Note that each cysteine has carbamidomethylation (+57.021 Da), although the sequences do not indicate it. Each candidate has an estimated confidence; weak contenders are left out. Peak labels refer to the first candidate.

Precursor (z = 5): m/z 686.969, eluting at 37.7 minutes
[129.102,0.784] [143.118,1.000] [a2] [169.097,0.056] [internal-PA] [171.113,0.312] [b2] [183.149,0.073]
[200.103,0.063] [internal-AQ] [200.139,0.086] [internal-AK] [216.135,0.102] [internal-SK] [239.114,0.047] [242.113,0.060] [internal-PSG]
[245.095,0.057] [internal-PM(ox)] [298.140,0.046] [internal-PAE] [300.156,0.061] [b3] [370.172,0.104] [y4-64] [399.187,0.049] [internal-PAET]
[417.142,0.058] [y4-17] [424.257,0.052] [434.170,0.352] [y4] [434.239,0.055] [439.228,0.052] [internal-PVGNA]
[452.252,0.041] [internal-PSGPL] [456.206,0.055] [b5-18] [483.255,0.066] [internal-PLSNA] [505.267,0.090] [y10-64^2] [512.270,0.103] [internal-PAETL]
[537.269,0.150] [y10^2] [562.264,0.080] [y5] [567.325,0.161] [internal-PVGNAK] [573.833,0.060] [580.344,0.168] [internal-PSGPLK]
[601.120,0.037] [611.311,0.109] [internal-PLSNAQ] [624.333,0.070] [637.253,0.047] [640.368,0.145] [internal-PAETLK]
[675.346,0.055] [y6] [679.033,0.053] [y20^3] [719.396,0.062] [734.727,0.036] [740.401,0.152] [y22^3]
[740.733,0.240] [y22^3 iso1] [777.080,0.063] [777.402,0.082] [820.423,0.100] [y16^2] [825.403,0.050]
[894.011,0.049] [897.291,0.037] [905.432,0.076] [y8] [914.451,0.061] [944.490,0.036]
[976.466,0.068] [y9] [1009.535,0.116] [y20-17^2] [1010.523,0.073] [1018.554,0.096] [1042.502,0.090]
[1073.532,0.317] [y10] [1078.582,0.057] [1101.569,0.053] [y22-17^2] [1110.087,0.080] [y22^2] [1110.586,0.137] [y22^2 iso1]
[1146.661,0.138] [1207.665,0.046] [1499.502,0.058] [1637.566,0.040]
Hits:
  AVESSKPLSNAQPSGPLKPVGNAKPAETLKPM(ox)GN: 90%
Modifications: oxidation on M32; Explained intensity: 69%; Bonds covered: 11 of 33; From protein: Myosin light chain kinase, smooth muscle (MYLK, Q15746); Location: 1007-1040; Organism: Homo sapiens; Residues the ladder does not order: A1-V2, S4-Q12, P13-S14, G15-K18, P19-K24, E27-T28, P31-N34

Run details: The origin of the sample is Homo sapiens. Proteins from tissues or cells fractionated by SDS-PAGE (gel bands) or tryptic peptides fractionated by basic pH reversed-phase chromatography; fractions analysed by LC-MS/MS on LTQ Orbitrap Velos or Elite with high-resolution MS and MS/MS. Sample conditions: clinical group: histologically normal; time: adult; material: prostate; extract: basic reversed-phase peptide fractionation; method: basic reversed-phase fractionation, LTQ Orbitrap Elite; fraction: 11. The peptide ions were fragmented by HCD.